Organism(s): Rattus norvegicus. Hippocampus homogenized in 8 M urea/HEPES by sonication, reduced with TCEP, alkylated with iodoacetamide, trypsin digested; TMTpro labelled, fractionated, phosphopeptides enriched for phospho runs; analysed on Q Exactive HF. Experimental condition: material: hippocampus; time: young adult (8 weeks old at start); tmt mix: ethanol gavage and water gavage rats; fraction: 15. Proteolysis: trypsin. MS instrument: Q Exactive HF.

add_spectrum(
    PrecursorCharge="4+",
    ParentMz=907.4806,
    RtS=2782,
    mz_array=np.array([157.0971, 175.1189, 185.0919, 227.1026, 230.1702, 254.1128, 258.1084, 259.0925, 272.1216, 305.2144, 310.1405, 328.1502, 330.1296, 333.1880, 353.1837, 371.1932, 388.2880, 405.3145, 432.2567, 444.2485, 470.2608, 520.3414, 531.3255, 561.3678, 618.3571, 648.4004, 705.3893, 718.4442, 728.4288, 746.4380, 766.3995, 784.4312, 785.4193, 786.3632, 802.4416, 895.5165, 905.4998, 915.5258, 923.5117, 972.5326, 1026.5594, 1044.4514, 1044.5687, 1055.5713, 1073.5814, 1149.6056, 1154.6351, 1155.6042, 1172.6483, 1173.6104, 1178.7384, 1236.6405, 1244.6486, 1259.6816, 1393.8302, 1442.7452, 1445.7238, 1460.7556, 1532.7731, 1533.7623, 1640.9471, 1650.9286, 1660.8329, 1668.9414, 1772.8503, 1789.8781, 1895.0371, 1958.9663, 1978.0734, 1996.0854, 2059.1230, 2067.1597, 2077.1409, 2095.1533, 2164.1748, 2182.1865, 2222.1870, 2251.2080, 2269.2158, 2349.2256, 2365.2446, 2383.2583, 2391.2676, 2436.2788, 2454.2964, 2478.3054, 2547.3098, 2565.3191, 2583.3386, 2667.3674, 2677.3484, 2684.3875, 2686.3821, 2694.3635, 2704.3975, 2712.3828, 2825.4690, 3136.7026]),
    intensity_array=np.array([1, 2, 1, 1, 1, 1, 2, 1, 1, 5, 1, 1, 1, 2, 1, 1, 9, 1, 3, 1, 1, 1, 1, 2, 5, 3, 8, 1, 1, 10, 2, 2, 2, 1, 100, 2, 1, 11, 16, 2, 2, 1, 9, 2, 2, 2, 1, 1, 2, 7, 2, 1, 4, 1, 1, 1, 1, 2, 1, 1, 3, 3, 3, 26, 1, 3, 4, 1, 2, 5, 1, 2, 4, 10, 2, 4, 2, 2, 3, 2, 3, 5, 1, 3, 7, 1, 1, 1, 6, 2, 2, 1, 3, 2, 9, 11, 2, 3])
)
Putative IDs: {"SSTSQK[TMTpro]PESK[TMTpro]PETVSSNAEEIPSSVVASR": "99%"}
Precursor mass error: +0.0 ppm | Bonds covered: 21 of 28 | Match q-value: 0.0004 | From protein: Oligophrenin-1 (Ophn1, P0CAX5) | Location: 751-779 | Species: Rattus norvegicus | Order not fixed by the main ion series: S1-Q5, P7-E8, P11-E12, A27-S28
Fragment assignments: [(157.0971, "PS-CO internal"), (175.1189, "y1"), (185.0919, "PS internal"), (227.1026, "PE internal"), (254.1128, "PSS-H2O internal"), (258.1084, "b3-H2O"), (259.0925, "EE internal"), (272.1216, "PSS internal"), (305.2144, "cleaved tag"), (310.1405, "PET-H2O internal"), (328.1502, "PET internal"), (330.1296, "AEE internal"), (333.1880, "y3"), (371.1932, "PSSV internal"), (432.2567, "y4"), (470.2608, "PSSVV internal"), (520.3414, "SK[TMTpro] internal"), (531.3255, "y5"), (561.3678, "QK[TMTpro] internal"), (618.3571, "y6"), (648.4004, "SQK[TMTpro] internal"), (705.3893, "y7"), (746.4380, "K[TMTpro]PES internal"), (784.4312, "y8-H2O"), (785.4193, "y8-NH3"), (802.4416, "y8"), (895.5165, "a6"), (905.4998, "b6-H2O"), (915.5258, "y9"), (923.5117, "b6"), (972.5326, "PESK[TMTpro]PE internal"), (1026.5594, "y10-H2O"), (1044.5687, "y10"), (1149.6056, "b8"), (1155.6042, "y11-H2O"), (1173.6104, "y11"), (1236.6405, "b9"), (1244.6486, "y12"), (1445.7238, "y14"), (1640.9471, "a10"), (1650.9286, "b10-H2O"), (1668.9414, "b10"), (1895.0371, "b12"), (1958.9663, "y19"), (1978.0734, "b13-H2O"), (1996.0854, "b13"), (2067.1597, "a14"), (2077.1409, "b14-H2O"), (2095.1533, "b14"), (2164.1748, "b15-H2O"), (2182.1865, "b15"), (2251.2080, "b16-H2O"), (2269.2158, "b16"), (2365.2446, "b17-H2O"), (2383.2583, "b17"), (2391.2676, "y20"), (2436.2788, "b18-H2O"), (2454.2964, "b18"), (2478.3054, "y21"), (2565.3191, "b19-H2O"), (2583.3386, "b19"), (2684.3875, "a20"), (2686.3821, "y23-H2O"), (2694.3635, "b20-H2O"), (2704.3975, "y23"), (2712.3828, "b20"), (2825.4690, "b21"), (3136.7026, "y24")]